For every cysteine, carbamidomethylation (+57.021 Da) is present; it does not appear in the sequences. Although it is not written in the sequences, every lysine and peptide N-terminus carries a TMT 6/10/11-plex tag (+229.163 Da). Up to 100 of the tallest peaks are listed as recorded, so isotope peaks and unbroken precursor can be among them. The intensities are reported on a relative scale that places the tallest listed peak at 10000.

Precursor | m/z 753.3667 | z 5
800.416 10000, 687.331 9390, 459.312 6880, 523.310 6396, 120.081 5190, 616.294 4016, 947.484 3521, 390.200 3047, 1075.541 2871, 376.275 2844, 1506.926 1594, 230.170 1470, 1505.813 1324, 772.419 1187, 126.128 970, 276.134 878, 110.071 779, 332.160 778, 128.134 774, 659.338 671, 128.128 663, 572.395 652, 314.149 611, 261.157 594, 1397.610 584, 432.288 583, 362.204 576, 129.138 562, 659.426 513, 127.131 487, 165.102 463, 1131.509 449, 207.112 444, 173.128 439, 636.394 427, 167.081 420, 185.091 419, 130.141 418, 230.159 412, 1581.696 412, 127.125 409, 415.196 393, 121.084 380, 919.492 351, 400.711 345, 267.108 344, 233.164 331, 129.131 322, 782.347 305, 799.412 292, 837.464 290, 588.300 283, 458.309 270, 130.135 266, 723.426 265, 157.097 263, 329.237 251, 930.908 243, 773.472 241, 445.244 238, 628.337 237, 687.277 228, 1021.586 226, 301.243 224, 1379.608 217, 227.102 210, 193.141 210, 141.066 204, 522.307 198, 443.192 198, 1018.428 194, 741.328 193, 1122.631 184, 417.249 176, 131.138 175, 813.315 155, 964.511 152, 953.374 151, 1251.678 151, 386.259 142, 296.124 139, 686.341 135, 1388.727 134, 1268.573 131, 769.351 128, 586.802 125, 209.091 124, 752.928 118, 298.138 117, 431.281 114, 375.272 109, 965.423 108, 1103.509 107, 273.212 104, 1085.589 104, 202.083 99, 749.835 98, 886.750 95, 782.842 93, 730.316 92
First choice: CPEALFQPCFLGMESCGIHETTFNSIMK
Assignment confidence: 90%
Other contenders: nothing close
Modifications: only the fixed ones | Monoisotopic mass: 3761.7790 Da | Precursor error: +4.8 ppm | Explained intensity: 63% | Backbone bonds with an ion: 7 of 27 | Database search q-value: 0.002 | Observed mass: 3761.797 Da | Order taken from the database: P2-E3, P8-M27
Peaks accounted for:
* 110.071 = imm(H)
* 120.081 = imm(F)
* 121.084 = imm(F) isotope
* 126.128 = reporter ion
* 127.125 = reporter ion
* 127.131 = reporter ion
* 128.128 = reporter ion
* 128.134 = reporter ion
* 129.131 = reporter ion
* 129.138 = reporter ion
* 130.135 = reporter ion
* 130.141 = reporter ion
* 131.138 = reporter ion
* 202.083 = int NS
* 209.091 = int PE-H2O
* 227.102 = int PE
* 230.170 = tag ion
* 233.164 = int LF-CO
* 261.157 = int LF
* 267.108 = int HE
* 276.134 = int FQ
* 298.138 = int PEA
* 362.204 = a1
* 376.275 = y1
* 390.200 = b1
* 588.300 = a3
* 616.294 = b3
* 659.338 = a4
* 687.331 = b4
* 772.419 = a5
* 800.416 = b5
* 919.492 = a6
* 947.484 = b6
* 1075.541 = b7

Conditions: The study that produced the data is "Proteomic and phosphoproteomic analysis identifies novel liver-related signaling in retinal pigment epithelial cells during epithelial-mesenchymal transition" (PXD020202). The sample was prepared from Homo sapiens. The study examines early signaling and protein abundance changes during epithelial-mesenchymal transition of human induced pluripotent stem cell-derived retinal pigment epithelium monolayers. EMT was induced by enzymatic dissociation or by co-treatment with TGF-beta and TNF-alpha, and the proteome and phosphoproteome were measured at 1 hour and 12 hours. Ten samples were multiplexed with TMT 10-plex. Sample conditions: strain: hiPSC-derived retinal pigment epithelium (from IMR-90 fibroblast iPSCs); material: cells. The peptides come from proteins digested with trypsin. Data were collected on Q Exactive. The peak lists were processed by MaxQuant, which moves fragments of known charge to their 1+ m/z.